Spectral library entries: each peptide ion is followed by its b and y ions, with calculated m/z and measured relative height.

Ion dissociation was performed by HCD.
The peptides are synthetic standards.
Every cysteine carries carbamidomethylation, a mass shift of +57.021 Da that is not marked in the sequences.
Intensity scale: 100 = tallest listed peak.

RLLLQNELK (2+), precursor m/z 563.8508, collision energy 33
<peaks>
147.113/46 y1+
260.197/44 y2+
270.192/4 b2+
312.713/7 b5++
369.735/8 b6++
383.277/13 b3+
389.239/2 y3+
434.256/11 b7++
496.361/26 b4+
503.282/4 y4+
624.419/34 b5+
631.341/3 y5+
738.462/35 b6+
744.425/4 y6+
857.509/2 y7+
867.505/100 b7+
970.593/3 y8+
980.589/31 b8+
</peaks>

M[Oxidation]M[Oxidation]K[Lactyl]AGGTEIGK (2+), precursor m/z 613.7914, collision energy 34
<peaks>
147.113/22 y1+
204.134/76 y2+
295.078/33 b2+
317.218/36 y3+
446.261/10 y4+
466.756/3 y9++
495.194/24 b3+
540.274/7 y10++
547.309/8 y5+
566.231/12 b4+
604.330/14 y6+
661.352/73 y7+
680.274/4 b6+
732.389/100 y8+
781.322/4 b7+
910.365/6 b8+
932.505/56 y9+
1079.540/5 y10+
</peaks>

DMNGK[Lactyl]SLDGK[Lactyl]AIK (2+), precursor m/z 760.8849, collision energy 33
<peaks>
147.113/37 y1+
247.075/22 b2+
260.197/15 y2+
331.234/22 y3+
361.118/9 b3+
418.139/14 b4+
531.350/3 y4+
552.319/5 y9++
588.372/38 y5+
618.255/3 b5+
703.398/33 y6+
816.483/27 y7+
903.515/100 y8+
1103.631/12 y9+
1160.652/24 y10+
1274.695/13 y11+
</peaks>

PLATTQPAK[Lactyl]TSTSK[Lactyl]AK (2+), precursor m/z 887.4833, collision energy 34
<peaks>
147.113/14 y1+
211.144/79 b2+
218.150/13 y2+
282.181/52 b3+
383.229/25 b4+
418.266/16 y3+
505.298/13 y4+
581.819/6 y10++
606.346/15 y5+
612.335/13 b6+
693.378/28 y6+
794.425/25 y7+
994.542/15 y8+
1065.579/8 y9+
1162.631/100 y10+
1290.690/6 y11+
</peaks>

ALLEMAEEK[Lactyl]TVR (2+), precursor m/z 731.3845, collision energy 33
<peaks>
175.119/100 y1+
185.128/71 b2+
274.187/20 y2+
298.213/22 b3+
375.235/9 y3+
427.255/11 b4+
575.351/21 y4+
704.394/27 y5+
833.436/47 y6+
904.473/93 y7+
1035.514/96 y8+
1164.557/77 y9+
1277.641/29 y10+
</peaks>

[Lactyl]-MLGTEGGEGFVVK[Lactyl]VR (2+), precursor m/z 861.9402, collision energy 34
<peaks>
175.119/33 y1+
204.069/12 b1+
274.187/18 y2+
317.153/32 b2+
374.174/28 b3+
474.303/38 y3+
475.222/11 b4+
573.372/30 y4+
604.265/3 b5+
661.286/6 b6+
672.440/27 y5+
718.308/3 b7+
819.509/14 y6+
876.530/63 y7+
904.372/3 b9+
1005.573/19 y8+
1062.594/32 y9+
1119.616/100 y10+
1248.658/41 y11+
1349.706/9 y12+
1406.727/20 y13+
</peaks>

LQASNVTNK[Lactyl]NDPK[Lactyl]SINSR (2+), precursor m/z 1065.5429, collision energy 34
<peaks>
175.119/7 y1+
242.150/21 b2+
262.151/7 y2+
313.187/9 b3+
376.194/19 y3+
400.219/2 b4+
489.278/10 y4+
514.262/2 b5+
576.310/19 y5+
613.330/5 b6+
776.426/3 y6+
873.479/100 y7+
988.506/8 y8+
1028.537/1 b9+
1102.549/13 y9+
1302.665/10 y10+
1416.708/12 y11+
1517.755/22 y12+
1616.824/5 y13+
1730.867/3 y14+
1817.899/2 y15+
1888.936/3 y16+
</peaks>

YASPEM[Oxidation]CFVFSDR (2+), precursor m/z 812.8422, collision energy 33
<peaks>
175.119/63 y1+
235.108/88 b2+
290.146/12 y2+
322.140/19 b3+
377.178/54 y3+
524.246/100 y4+
623.315/63 y5+
770.383/62 y6+
</peaks>

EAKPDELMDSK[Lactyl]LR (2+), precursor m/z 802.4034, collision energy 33
<peaks>
175.119/6 y1+
201.087/1 b2+
288.203/2 y2+
329.182/2 b3+
426.235/1 b4+
488.319/1 y3+
541.262/1 b5+
575.351/15 y4+
638.316/7 y10++
670.304/1 b6+
690.378/7 y5+
702.364/12 y11++
737.882/1 y12++
783.388/1 b7+
821.419/13 y6+
914.429/1 b8+
934.503/10 y7+
1029.456/1 b9+
1063.545/14 y8+
1178.572/9 y9+
1275.625/100 y10+
1403.720/1 y11+
1429.688/1 b12+
</peaks>

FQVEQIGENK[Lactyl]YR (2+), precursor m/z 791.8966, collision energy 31
<peaks>
175.119/23 y1+
276.134/100 b2+
338.182/11 y2+
375.203/21 b3+
504.245/13 b4+
538.298/1 y3+
540.278/1 y8++
632.304/3 b5+
652.341/15 y4+
745.388/9 b6+
781.384/13 y5+
802.409/2 b7+
838.405/76 y6+
931.452/1 b8+
951.489/40 y7+
1079.548/27 y8+
1208.591/49 y9+
1245.611/1 b10+
1307.659/34 y10+
</peaks>

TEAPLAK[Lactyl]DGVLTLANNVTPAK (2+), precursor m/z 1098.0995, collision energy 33
<peaks>
147.113/19 y1+
218.150/13 y2+
231.098/34 b2+
302.135/29 b3+
315.203/100 y3+
399.187/18 b4+
416.250/50 y4+
512.271/18 b5+
515.319/9 y5+
583.309/19 b6+
629.362/17 y6+
743.405/30 y7+
783.425/9 b7+
814.442/47 y8+
898.452/4 b8+
927.526/29 y9+
947.536/22 y18++
955.473/3 b9+
983.054/4 y19++
1028.573/58 y10+
1054.542/9 b10+
1141.658/90 y11+
1167.626/4 b11+
1240.726/14 y12+
1297.747/66 y13+
1412.774/77 y14+
1612.891/46 y15+
1683.928/27 y16+
1797.012/6 y17+
</peaks>

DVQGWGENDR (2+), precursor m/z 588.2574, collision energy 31
<peaks>
175.119/36 y1+
215.103/35 b2+
290.146/5 y2+
343.161/16 b3+
388.670/6 y6++
400.183/16 b4+
404.189/19 y3+
417.180/1 y7++
481.210/3 y8++
533.231/11 y4+
586.262/1 b5+
590.253/83 y5+
643.283/1 b6+
772.326/1 b7+
776.332/34 y6+
833.354/100 y7+
886.369/1 b8+
961.412/26 y8+
</peaks>

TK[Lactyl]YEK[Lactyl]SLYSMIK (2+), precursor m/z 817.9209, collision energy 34
<peaks>
147.113/28 y1+
260.197/18 y2+
302.171/100 b2+
391.237/16 y3+
465.234/26 b3+
478.269/37 y4+
594.277/6 b4+
622.806/4 b9++
641.333/28 y5+
754.417/13 y6+
841.449/56 y7+
1041.565/31 y8+
1170.608/47 y9+
1333.671/92 y10+
</peaks>

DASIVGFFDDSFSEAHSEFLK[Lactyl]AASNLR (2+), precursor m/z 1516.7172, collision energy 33
<peaks>
175.119/25 y1+
187.071/25 b2+
274.103/86 b3+
288.203/10 y2+
387.187/39 b4+
402.246/12 y3+
486.256/11 b5+
489.278/45 y4+
543.277/14 b6+
560.315/61 y5+
631.352/100 y6+
690.346/9 b7+
758.399/4 y13++
831.468/69 y7+
866.437/7 y15++
944.552/43 y8+
983.487/18 y17++
1041.000/16 y18++
1091.621/55 y9+
1098.514/9 y19++
1172.048/13 y20++
1220.663/36 y10+
1237.063/4 b22++
1245.582/5 y21++
1274.093/20 y22++
1307.695/93 y11+
1323.627/17 y23++
1380.169/4 y24++
1444.754/78 y12+
1459.204/5 y26++
1515.791/46 y13+
1644.834/15 y14+
1725.739/6 b16+
1731.866/29 y15+
1878.934/7 y16+
1941.814/3 b18+
1965.966/13 y17+
</peaks>